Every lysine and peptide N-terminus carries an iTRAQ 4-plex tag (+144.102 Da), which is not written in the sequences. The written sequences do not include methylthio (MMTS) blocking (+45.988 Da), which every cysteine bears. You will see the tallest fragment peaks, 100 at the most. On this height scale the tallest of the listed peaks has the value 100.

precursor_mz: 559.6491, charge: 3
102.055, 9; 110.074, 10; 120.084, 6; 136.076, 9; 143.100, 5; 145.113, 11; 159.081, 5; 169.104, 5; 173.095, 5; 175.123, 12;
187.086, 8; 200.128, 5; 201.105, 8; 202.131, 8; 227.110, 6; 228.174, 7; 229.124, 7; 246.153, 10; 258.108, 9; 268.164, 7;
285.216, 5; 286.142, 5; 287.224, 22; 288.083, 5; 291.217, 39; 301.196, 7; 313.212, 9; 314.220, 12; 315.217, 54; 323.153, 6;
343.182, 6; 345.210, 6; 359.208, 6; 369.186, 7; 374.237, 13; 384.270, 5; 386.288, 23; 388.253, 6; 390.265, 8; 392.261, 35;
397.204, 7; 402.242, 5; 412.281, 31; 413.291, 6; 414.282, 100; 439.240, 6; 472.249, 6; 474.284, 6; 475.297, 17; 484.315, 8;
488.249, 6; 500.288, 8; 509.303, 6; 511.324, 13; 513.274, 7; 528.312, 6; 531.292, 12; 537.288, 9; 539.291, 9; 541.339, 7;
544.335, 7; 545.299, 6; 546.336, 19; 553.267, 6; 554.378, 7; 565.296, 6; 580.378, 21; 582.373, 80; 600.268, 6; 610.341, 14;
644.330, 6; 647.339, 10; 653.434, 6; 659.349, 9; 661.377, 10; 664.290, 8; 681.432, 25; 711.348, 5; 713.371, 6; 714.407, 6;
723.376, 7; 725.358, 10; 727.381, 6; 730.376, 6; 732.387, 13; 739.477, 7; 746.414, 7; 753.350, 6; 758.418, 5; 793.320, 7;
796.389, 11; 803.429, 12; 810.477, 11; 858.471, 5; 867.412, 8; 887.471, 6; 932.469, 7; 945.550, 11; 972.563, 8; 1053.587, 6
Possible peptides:
1. GLVPAVEAADAM[+15.9949]TK 90%
Theoretical neutral mass: 1675.9058 Da
Precursor error: +11.7 ppm
Share of listed intensity explained: 46%
Bonds covered: 12 of 13
Species: Acidithiobacillus ferrooxidans
Measured neutral mass: 1675.925 Da
Stretches of unproven order: P4-A5
Fragment assignments: 102.055 is Imm-E; 202.131 is b1; 258.108 is int. AAD; 268.164 is int. VPA; 287.224 is a2; 291.217 is y1; 315.217 is b2; 386.288 is a3; 392.261 is y2; 397.204 is int. PAVE; 414.282 is b3; 475.297 is y3-CH4SO; 539.291 is y3; 546.336 is y4-CH4SO; 554.378 is a5; 582.373 is b5; 610.341 is y4; 681.432 is b6; 725.358 is y5; 796.389 is y6; 810.477 is b7

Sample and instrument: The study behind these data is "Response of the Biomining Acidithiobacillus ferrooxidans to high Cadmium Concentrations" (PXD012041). The biological material was derived from Acidithiobacillus ferrooxidans ATCC 53993. Sample details: strain: ATCC 53993; material: cells; itraq mix: control (114), adapted to 100 mM CdSO4 (115), 60 min shock in 75 mM CdSO4 (116). Proteins were digested with trypsin. Instrument used: TripleTOF 5600.